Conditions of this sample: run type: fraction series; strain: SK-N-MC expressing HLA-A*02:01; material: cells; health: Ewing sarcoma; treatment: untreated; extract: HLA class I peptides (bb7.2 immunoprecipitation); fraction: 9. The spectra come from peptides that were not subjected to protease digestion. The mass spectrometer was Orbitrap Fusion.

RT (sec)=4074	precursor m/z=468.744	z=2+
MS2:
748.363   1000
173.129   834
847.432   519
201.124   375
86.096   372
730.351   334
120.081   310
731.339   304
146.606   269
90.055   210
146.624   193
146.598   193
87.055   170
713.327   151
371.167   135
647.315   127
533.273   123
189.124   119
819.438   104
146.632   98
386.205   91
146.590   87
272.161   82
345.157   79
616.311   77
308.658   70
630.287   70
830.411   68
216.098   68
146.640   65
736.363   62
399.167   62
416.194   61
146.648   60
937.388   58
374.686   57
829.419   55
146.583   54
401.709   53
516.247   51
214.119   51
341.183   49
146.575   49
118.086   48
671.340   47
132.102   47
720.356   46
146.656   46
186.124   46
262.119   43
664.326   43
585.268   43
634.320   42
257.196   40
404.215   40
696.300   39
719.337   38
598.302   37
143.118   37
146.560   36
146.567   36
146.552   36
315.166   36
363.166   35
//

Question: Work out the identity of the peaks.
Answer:
imm L/I 86.096
imm N 87.055
y1+ 90.055
imm F 120.081
a2+ 173.129
internal NV-CO 186.124
y2+ 189.124
b2+ 201.124
internal NV 214.119
internal TN 216.098
internal NF 262.119
b3+ 272.161
internal TNV 315.166
internal NFT-H2O 345.157
internal NFT 363.166
b4+ 386.205
y4+ 404.215
b5-NH3+ 516.247
b5+ 533.273
b6-H2O+ 616.311
b6+ 634.320
y6-H2O+ 647.315
y7-NH3+ 719.337
b7-H2O+ 730.351
b7-NH3+ 731.339
y7+ 736.363
b7+ 748.363
a8+ 819.438
b8-H2O+ 829.419
b8-NH3+ 830.411
b8+ 847.432

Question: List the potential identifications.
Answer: SIANFTNVA
Reliability: 0.99

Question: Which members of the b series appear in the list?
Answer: b2, b3, b4, b5, b6, b7 and b8.

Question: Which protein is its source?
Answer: ATP-citrate synthase (ACLY, P53396), residues 343 to 351.